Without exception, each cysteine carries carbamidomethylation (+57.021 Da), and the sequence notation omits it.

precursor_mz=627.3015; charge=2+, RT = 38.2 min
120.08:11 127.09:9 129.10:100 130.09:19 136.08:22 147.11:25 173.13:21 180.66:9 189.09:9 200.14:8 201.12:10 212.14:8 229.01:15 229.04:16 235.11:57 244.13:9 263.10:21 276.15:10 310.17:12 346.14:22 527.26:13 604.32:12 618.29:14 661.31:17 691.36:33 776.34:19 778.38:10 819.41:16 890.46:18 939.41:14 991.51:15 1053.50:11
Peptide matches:
1. DFTAQSTQVEK - 0.99
Formula: C53H84N14O21; Precursor mass error: -4.1 ppm; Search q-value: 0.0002; Protein: Nesprin-1 (SYNE1, Q8NF91); Species: Homo sapiens; Observed mass: 1252.588 Da
Ions assigned: 147.11 y1 +K, 276.15 y2 +E, 604.32 y5 +TQV, 691.36 y6 +S, 819.41 y7 +Q, 890.46 y8 +A, 991.51 y9 +T, 263.10 b2 +DF, 129.10 y1-H2O, 130.09 y1-NH3, 346.14 b3-H2O, 235.11 a2, 189.09 internal-ST, 120.08 F immonium

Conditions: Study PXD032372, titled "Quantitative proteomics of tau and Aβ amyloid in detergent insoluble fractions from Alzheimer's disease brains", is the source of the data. Taxonomy: Homo sapiens. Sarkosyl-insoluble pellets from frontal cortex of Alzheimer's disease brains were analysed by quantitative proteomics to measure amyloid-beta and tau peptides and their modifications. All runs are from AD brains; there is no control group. Experimental condition: material: frontal cortex; clinical group: Alzheimer's disease. The proteins had been digested by trypsin. Mass spectrometer: Orbitrap Eclipse. Fragmentation method: HCD.